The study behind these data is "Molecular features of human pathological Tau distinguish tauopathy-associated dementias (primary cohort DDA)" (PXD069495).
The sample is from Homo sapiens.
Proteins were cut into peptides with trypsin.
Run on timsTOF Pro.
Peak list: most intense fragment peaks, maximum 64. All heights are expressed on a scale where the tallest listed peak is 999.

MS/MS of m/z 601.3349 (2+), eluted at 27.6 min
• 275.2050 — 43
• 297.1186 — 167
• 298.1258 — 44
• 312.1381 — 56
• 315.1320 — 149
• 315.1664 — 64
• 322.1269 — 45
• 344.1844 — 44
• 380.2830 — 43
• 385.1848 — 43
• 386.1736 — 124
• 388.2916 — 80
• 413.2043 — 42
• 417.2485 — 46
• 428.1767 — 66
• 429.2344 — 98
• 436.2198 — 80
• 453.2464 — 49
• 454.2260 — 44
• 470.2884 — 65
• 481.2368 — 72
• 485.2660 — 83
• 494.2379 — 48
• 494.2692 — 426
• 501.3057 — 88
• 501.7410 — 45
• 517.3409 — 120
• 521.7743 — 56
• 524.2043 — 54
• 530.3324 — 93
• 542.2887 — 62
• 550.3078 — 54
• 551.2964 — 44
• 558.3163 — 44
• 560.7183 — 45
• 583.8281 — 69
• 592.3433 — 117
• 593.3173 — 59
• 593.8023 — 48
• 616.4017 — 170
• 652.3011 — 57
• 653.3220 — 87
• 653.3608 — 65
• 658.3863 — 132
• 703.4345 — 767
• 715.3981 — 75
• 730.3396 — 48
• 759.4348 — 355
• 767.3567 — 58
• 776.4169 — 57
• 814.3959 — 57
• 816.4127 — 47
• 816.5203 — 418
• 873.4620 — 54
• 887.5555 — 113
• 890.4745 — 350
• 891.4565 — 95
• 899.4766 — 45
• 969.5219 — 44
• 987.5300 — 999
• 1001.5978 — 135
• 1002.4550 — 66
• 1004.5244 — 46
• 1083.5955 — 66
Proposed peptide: EANAISVELKK
Certainty: 0.90
Other possibilities: none in contention
Modified residues: none
Chemical formula: C52H92N14O18
Precursor error: -13.4 ppm
Precursor neutral mass: 1200.655 Da
Order not fixed by the main ion series: E1-A2
Peak labels:
703.4345 → y6
816.5203 → y7
616.4017 → y5
297.1186 → b3-H2O
315.1320 → b3
1001.5978 → y9
386.1736 → b4
517.3409 → y4
592.3433 → parent-H2O++
887.5555 → y8
429.2344 → internal ISVE
501.3057 → y9++
388.2916 → y3
481.2368 → b5-H2O
814.3959 → b8
275.2050 → y2
Probable co-eluting peptide: SKPMTQILER, 2+, precursor 601.84. Ions: y3 417.2485, y4 530.3324, y5 658.3863, y6 759.4348, y7 890.4745, y8 987.5300